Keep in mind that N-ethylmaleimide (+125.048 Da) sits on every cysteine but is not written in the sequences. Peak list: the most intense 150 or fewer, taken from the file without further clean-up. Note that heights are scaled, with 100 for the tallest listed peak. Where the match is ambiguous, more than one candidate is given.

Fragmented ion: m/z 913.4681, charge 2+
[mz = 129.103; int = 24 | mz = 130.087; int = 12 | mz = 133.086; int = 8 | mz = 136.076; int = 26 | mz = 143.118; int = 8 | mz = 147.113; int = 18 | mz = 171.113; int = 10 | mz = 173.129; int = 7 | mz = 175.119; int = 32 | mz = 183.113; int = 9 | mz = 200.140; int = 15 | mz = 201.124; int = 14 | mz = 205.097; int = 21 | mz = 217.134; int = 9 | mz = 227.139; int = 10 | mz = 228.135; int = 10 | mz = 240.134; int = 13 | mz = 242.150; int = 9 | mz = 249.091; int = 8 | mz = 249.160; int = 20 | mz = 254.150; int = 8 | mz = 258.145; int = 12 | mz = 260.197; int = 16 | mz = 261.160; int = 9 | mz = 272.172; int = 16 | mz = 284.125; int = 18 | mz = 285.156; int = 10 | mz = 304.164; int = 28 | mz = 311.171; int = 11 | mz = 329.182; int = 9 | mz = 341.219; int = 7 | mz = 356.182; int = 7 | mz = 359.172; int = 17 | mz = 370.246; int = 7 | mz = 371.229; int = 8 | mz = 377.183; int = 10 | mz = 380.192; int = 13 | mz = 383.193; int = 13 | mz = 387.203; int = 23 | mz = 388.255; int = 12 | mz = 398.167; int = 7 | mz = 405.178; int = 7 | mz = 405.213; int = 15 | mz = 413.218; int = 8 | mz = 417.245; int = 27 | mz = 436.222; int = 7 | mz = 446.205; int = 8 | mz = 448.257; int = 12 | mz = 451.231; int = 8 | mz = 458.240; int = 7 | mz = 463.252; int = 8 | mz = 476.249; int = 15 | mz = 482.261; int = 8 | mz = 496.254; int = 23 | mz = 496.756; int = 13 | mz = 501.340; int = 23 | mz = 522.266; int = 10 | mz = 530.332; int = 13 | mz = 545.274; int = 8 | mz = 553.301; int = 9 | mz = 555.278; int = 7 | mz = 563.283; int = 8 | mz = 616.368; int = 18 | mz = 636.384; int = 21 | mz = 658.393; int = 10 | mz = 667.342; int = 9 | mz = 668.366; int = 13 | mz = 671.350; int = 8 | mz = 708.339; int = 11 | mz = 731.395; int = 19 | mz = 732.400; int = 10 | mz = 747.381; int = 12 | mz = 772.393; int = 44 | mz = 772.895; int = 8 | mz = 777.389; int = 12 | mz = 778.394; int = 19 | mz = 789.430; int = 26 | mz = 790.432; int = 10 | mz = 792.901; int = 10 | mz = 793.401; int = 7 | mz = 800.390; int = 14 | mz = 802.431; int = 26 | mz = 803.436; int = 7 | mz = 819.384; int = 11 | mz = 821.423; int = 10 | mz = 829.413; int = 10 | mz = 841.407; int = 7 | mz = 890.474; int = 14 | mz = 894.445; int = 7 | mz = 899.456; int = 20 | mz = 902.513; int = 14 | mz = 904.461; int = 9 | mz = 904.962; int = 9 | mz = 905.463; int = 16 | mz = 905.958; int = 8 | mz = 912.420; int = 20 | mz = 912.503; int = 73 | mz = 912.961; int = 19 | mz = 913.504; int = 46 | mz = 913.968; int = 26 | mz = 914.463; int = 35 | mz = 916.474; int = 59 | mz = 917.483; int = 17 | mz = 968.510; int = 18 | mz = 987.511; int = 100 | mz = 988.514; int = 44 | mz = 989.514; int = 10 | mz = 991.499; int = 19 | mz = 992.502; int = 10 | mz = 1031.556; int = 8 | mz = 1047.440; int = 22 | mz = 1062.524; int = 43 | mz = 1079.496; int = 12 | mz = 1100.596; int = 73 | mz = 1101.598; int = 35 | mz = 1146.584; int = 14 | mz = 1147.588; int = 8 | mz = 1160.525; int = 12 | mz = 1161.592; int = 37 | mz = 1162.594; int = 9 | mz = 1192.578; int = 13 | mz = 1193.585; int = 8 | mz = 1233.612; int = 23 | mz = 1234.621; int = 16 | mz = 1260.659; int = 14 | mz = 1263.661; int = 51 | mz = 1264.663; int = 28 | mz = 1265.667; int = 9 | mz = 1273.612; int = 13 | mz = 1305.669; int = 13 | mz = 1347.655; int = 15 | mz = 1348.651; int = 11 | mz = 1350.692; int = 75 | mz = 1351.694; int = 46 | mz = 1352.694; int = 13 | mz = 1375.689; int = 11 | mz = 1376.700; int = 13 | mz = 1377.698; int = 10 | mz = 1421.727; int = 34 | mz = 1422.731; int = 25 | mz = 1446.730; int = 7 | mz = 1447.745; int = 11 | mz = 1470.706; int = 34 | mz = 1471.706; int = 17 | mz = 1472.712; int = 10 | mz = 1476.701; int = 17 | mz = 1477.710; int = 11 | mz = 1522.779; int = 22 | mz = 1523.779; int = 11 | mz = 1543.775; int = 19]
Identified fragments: 147.113 y1 +K; 260.197 y2 +I; 388.255 y3 +Q; 501.340 y4 +L; 616.368 y5 +D; 731.395 y6 +D; 802.431 y7 +A; 916.474 y8 +N; 987.511 y9 +A; 1100.596 y10 +L; 1263.661 y11 +Y; 1350.692 y12 +S; 1421.727 y13 +A; 1522.779 y14 +T; 205.097 b2 +FG; 304.164 b3 +V; 405.213 b4 +T; 476.249 b5 +A; 563.283 b6 +S; 129.103 y1-H2O; 130.087 y1-NH3; 370.246 y3-H2O; 371.229 y3-NH3; 667.342 y12-NH3^2+; 387.203 b4-H2O; 458.240 b5-H2O; 545.274 b6-H2O; 708.339 b7-H2O; 821.423 b8-H2O; 448.257 a5; 904.461 precursor-H2O^2+; 240.134 internal GVT-H2O; 242.150 internal LQ; 258.145 internal GVT; 329.182 internal GVTA; 136.076 imm(Y); 732.400 y6 iso1; 803.436 y7 iso1; 904.962 precursor-H2O^2+ iso1; 905.463 precursor-H2O^2+ iso2; 905.958 precursor-H2O^2+ iso3; 917.483 y8 iso1; 988.514 y9 iso1; 989.514 y9 iso2; 1101.598 y10 iso1; 1264.663 y11 iso1; 1265.667 y11 iso2; 1351.694 y12 iso1; 1352.694 y12 iso2; 1422.731 y13 iso1; 1523.779 y14 iso1
Putative peptide: FGVTASYLANADDLQIK, probability 0.99
Mods: none
Chemical formula: C82H128N20O27
Calculated mass: 1824.9258 Da
Share of listed intensity explained: 43%
Backbone bonds with an ion: 15 of 16
Taxon: Drosophila melanogaster
Neutral mass: 1824.922 Da
Stretches of unproven order: F1-G2
Apparently also in the isolation window: VTM[Oxidation]ENSDEIMQILER (2+, m/z 912.43): 175.119 y1; 201.124 b2; 417.245 y3; 530.332 y4; 658.393 y5; 789.430 y6; 902.513 y7; 1031.556 y8; 1146.584 y9; 1233.612 y10; 1347.655 y11; 1476.701 y12

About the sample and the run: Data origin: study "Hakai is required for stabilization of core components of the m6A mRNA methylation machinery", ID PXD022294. The specimen is from Drosophila melanogaster. Conditions of this sample: strain: S2R+; material: cells; genotype: control knockdown (lacZ dsRNA). Proteolysis was carried out with trypsin. How were the spectra acquired? On Q Exactive Plus, using HCD.